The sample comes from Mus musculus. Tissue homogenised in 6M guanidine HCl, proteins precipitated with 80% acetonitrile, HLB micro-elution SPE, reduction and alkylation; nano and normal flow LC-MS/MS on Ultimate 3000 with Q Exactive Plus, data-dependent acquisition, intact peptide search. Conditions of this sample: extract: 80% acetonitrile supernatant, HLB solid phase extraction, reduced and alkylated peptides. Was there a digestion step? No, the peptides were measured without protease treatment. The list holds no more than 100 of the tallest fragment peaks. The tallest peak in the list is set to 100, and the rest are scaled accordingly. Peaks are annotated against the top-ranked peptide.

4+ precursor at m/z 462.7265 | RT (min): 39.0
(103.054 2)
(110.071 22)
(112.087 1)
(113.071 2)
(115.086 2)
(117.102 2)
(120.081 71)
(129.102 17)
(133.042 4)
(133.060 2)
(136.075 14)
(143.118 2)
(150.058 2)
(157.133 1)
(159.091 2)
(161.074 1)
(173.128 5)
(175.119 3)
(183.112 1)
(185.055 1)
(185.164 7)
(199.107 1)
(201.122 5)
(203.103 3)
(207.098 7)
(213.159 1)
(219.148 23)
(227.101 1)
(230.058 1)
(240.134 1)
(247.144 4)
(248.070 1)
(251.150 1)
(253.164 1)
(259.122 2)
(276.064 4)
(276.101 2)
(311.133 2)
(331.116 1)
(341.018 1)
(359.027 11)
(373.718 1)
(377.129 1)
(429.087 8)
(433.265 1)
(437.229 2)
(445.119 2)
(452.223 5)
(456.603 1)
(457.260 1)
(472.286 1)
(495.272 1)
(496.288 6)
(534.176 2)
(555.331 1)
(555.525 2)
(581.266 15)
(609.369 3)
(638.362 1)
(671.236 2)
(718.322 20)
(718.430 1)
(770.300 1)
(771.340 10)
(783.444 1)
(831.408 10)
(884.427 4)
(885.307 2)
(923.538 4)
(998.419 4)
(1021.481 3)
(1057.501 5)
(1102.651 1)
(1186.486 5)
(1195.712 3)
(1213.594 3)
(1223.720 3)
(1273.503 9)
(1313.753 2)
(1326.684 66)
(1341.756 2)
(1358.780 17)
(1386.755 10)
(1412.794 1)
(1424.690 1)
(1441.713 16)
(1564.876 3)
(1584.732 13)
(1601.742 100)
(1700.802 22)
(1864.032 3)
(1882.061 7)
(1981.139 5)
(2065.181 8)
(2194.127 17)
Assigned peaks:
mz,ion
175.119,y1
452.223,y3
581.266,y4
718.322,y5
831.408,y6
1057.501,y8
1213.594,y9
1326.684,y10
1441.713,y11
1601.742,y12
1700.802,y13
247.144,b2
1424.690,y11-NH3
1584.732,y12-NH3
219.148,a2
199.107,int. PE-CO
227.101,int. PE
248.070,int. C[+57.0215]D-CO
251.150,int. IH
276.064,int. C[+57.0215]D
496.288,int. IRPE
110.071,imm(H)
112.087,imm(R-NH3)
120.081,imm(F)
133.042,imm(C(cam))
136.075,imm(Y)
Proposed sequence: FVC[+57.0215]DIRPEIHENYR (prob. 99%)
PTMs: carbamidomethylation on C3 | Chemical formula: C81H122N24O24S | Precursor error: -0.8 ppm | Bonds covered: 11 of 13 | Organism: Mus musculus | Precursor neutral mass: 1846.877 Da | Residues the ladder does not order: P7-E8, N12-Y13